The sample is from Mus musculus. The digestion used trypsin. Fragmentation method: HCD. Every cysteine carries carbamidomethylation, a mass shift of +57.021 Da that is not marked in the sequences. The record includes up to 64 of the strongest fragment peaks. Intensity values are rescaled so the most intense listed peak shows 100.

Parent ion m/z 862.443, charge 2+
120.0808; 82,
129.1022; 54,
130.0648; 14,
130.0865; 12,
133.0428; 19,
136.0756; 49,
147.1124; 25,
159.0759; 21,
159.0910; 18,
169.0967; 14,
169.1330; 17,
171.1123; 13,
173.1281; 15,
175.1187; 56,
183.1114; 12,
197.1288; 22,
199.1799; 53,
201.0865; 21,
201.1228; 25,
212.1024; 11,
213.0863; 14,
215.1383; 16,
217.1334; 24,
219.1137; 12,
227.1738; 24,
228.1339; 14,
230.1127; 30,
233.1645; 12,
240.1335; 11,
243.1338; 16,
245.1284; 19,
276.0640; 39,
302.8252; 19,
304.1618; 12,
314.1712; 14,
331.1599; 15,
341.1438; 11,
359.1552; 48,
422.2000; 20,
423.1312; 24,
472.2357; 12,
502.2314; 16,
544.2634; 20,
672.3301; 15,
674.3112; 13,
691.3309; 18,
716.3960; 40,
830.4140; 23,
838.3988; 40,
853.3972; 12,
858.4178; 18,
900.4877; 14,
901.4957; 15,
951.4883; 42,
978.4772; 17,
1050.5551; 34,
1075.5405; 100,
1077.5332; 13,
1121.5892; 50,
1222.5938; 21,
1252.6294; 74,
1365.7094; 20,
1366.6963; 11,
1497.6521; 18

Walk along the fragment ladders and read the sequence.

Precursor at m/z 862.443 and 2+, hence neutral mass 1722.871 Da.

With water plus a proton (19.018) as the starting point, the y ladder from the C-terminus reads:
y1 175.1187: +156.1009 = R
y(n) 544.2634: +369.1447 = unidentified residues
y(n) 691.3309: +147.0675 = F
y(n) 838.3988: +147.0679 = F
y(n) 951.4883: +113.0895 = L/I
y(n) 1050.5551: +99.0668 = V
y(n) 1121.5892: +71.0341 = A
y(n) 1252.6294: +131.0402 = M
y(n) 1365.7094: +113.0800 = L/I
From the last y ion up to MH+: 358.17 = unidentified residues

In the b series, reading runs from the N-terminus and begins at a proton (1.007):
b2 159.0759: +158.0686 = possibly A + S, or G + T
b3 230.1127: +71.0368 = A
b4 359.1552: +129.0425 = E
b5 472.2357: +113.0805 = L/I
b7 674.3112: +202.0755 = possibly A + M, or D + S, or T + T

These singly charged ions give only part of the sequence: [gap 158.0686]AELMAVLFF[gap 369.1447]R. Any L could be I.

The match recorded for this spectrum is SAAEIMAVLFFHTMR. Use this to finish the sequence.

- SA: calculated 158.069, observed 158.0686
- HTM: calculated 369.147, observed 369.1447
The peptide's calculated mass is 1722.859 Da.

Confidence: 90%
Ion assignments:
175.12: y1
544.26: y4
691.33: y5
838.40: y6
951.49: y7
1050.56: y8
1121.59: y9
1252.63: y10
1365.71: y11
159.08: b2
230.11: b3
359.16: b4
472.24: b5
674.31: b7
212.10: b3-H2O
341.14: b4-H2O
331.16: a4
314.17: AEI internal
120.08: imm. F